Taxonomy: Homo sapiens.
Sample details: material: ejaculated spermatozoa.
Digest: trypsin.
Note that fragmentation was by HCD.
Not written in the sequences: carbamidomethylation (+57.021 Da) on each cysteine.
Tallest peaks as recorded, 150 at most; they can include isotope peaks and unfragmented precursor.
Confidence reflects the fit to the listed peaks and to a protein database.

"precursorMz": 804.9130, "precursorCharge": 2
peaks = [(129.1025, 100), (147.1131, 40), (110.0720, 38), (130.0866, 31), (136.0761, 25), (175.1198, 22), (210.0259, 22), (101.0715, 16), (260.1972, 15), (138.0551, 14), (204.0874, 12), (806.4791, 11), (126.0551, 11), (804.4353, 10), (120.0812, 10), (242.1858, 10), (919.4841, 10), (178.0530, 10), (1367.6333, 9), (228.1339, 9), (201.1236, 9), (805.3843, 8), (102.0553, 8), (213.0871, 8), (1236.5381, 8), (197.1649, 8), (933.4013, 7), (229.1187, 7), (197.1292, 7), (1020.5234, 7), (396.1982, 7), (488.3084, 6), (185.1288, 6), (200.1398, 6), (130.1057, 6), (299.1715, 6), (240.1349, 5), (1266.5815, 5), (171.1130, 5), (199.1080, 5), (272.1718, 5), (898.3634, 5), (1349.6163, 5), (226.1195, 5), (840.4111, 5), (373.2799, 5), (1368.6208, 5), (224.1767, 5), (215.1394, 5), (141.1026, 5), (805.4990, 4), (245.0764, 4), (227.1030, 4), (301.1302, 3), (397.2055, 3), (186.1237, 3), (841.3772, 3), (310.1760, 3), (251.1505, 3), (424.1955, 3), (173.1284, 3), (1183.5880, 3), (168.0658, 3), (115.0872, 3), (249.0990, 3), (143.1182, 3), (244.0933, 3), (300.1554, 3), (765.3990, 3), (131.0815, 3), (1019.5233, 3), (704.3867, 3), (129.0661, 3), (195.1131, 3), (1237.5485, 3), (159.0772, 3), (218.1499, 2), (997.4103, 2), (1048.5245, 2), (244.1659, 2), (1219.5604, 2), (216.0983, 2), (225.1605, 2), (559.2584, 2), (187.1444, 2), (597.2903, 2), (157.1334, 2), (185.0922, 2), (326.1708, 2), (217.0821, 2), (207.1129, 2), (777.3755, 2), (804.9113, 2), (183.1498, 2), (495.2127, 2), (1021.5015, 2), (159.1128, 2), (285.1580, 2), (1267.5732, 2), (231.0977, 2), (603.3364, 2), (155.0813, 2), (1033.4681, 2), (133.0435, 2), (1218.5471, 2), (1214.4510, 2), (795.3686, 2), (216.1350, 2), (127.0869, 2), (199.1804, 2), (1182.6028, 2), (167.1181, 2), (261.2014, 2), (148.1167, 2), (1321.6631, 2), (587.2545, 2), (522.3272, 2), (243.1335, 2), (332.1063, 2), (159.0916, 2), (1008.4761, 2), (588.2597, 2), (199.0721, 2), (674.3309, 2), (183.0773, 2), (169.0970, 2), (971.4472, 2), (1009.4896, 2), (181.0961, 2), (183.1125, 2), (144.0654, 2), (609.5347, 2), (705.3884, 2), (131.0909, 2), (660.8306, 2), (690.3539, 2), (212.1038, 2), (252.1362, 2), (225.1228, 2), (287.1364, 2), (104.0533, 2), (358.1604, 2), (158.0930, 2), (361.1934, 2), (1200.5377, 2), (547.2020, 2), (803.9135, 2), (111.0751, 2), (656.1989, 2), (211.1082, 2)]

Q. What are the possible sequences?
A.
* KLTSMESQTDDLIK [0.99]

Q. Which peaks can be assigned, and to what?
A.
mz,ion
147.11,y1
260.20,y2
373.28,y3
488.31,y4
603.34,y5
704.39,y6
919.48,y8
1048.52,y9
1266.58,y11
1367.63,y12
242.19,b2
690.35,b6
777.38,b7
1236.54,b11
1349.62,b12
129.10,y1-H2O
130.09,y1-NH3
224.18,b2-H2O
225.16,b2-NH3
1218.55,b11-H2O
804.91,prec 2+
332.11,int. TDD
101.07,immonium Q
102.06,immonium E
104.05,immonium M
130.11,y1-H2O isotope
131.09,y1-NH3 isotope
148.12,y1 isotope
261.20,y2 isotope
705.39,y6 isotope
1219.56,b11-H2O isotope
1237.55,b11 isotope

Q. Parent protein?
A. Dynein axonemal intermediate chain 1 (DNAI1, Q9UI46), residues 265 to 278.

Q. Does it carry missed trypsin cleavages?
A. Yes, 1: after K1.

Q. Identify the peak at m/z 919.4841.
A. Ion y8 is the peak at m/z 919.4841: the last 8 residues (SQTDDLIK), charge 1+.